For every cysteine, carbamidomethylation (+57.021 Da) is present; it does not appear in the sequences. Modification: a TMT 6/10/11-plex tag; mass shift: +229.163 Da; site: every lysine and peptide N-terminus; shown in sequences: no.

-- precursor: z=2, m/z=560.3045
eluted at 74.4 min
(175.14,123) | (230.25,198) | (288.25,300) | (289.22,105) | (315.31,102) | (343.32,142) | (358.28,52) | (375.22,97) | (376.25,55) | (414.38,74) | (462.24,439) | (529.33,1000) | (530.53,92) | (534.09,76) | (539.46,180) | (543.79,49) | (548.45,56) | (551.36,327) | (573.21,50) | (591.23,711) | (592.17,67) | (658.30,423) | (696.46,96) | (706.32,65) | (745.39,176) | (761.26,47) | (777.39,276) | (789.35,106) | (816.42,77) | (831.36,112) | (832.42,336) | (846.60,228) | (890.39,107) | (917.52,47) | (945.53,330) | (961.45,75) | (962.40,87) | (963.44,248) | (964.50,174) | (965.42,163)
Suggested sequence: LADEMGVR (firm, 99%)
Precursor error: -1.1 ppm; Backbone bonds with an ion: 6 of 7; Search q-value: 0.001; Species: Paratrimastix pyriformis; Measured neutral mass: 1118.594 Da; Order taken from the database: G6-V7
What each peak is:
mz,ion
529.33,b3
591.23,y5
462.24,y4
658.30,b4
945.53,b7
551.36,parent-H2O++
777.39,y7
343.32,b1
175.14,y1
789.35,b5
315.31,a1
414.38,b2
592.17,y5 iso1
706.32,y6
573.21,y5-H2O
917.52,a7

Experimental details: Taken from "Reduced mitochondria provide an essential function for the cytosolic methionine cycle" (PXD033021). Organism of origin: Paratrimastix pyriformis. Sample conditions: material: cells; tmt channels: differential centrifugation subcellular fractions (LOPIT). Cleaved with trypsin. MS2 spectra: CID, acquired on Orbitrap Fusion. Low-resolution MS/MS; allow 0.5 m/z on fragment masses.